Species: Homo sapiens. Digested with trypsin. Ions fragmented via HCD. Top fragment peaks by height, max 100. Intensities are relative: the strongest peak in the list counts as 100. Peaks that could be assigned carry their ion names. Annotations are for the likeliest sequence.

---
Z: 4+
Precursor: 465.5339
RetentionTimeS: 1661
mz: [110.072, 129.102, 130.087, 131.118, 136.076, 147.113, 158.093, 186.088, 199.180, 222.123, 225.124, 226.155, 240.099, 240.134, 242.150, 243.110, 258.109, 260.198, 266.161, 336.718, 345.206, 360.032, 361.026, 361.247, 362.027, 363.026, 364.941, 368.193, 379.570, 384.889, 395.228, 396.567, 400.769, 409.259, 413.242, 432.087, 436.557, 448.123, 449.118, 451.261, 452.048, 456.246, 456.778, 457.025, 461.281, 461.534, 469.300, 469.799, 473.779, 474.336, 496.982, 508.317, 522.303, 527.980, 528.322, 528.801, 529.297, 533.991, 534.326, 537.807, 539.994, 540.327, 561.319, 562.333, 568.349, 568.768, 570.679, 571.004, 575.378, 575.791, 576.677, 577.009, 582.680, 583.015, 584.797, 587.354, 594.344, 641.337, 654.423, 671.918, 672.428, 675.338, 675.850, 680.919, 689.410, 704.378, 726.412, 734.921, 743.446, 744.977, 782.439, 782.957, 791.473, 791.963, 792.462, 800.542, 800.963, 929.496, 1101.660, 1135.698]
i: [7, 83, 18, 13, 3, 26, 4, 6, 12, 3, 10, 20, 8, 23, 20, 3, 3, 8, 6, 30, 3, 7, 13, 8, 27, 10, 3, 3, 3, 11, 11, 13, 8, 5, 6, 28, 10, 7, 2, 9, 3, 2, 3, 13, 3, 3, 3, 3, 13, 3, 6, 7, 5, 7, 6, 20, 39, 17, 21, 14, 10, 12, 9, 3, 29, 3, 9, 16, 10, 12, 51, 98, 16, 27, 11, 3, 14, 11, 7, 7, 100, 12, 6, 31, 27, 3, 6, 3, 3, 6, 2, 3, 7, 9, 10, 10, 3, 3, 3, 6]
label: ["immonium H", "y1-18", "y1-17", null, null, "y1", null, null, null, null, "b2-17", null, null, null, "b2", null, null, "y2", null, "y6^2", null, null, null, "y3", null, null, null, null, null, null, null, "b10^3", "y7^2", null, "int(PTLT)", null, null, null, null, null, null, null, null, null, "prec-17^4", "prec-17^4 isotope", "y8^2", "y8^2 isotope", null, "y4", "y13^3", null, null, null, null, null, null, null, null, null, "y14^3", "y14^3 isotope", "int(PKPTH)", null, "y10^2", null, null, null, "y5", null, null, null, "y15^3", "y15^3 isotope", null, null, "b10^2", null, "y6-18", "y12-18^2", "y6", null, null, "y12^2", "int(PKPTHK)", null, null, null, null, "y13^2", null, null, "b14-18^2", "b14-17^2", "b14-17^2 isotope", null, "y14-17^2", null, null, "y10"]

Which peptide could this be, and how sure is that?
IQEKPKPTHKPTLTIK
Conf.: 99%

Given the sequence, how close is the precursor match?
A theoretical m/z of 465.5333 puts the error at +1.3 ppm.

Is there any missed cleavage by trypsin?
None present.

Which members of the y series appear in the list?
y1, y2, y3, y4, y5, y6, y7, y8, y10, y12, y13, y14 and y15.

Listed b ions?
b2 and b10.